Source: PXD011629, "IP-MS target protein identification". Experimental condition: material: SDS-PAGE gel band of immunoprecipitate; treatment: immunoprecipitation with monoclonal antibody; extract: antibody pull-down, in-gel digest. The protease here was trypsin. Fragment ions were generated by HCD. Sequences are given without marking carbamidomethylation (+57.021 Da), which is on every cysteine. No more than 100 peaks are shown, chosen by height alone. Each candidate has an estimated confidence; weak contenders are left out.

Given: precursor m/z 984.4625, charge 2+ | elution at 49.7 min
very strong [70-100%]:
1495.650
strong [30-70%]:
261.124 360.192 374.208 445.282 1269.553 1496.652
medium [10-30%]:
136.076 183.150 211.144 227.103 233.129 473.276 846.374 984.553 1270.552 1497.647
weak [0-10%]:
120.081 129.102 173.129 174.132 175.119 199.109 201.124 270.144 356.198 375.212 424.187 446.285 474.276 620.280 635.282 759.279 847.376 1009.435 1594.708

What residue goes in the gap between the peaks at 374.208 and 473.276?
The spacing of 99.068 matches valine (V), whose residue mass is 99.068.

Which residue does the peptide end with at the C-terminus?
Arginine, written R.

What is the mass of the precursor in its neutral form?
With 1.00728 as the proton mass, (m/z − 1.00728) × 2 = 1966.910 Da.

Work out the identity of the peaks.
175.119 (y1 +R), 620.280 (y5), 846.374 (y7 +PE), 1009.435 (y8 +Y), 1269.553 (y10 +PY), 635.282 (y10++), 1495.650 (y12 +PE), 1594.708 (y13 +V), 211.144 (b2 +LP), 374.208 (b3 +Y), 473.276 (b4 +V), 356.198 (b3-H2O), 183.150 (a2), 445.282 (a4), 199.109 (internal-PE-CO), 227.103 (internal-PE), 233.129 (internal-PY-CO), 261.124 (internal-PY), 360.192 (internal-PYV), 424.187 (internal-PYY), 136.076 (immonium Y), 375.212 (b3 13C), 446.285 (a4 13C), 474.276 (b4 13C), 847.376 (y7 13C), 1270.552 (y10 13C), 1496.652 (y12 13C), 1497.647 (y12 13C2)

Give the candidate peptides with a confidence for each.
  LPYVPEPYYPESGWDR	very strong

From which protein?
Complex I assembly factor TIMMDC1, mitochondrial (TIMMDC1, Q9NPL8, Homo sapiens), residues 42 to 57.

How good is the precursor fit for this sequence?
The error is +0.2 ppm relative to the theoretical m/z of 984.4623.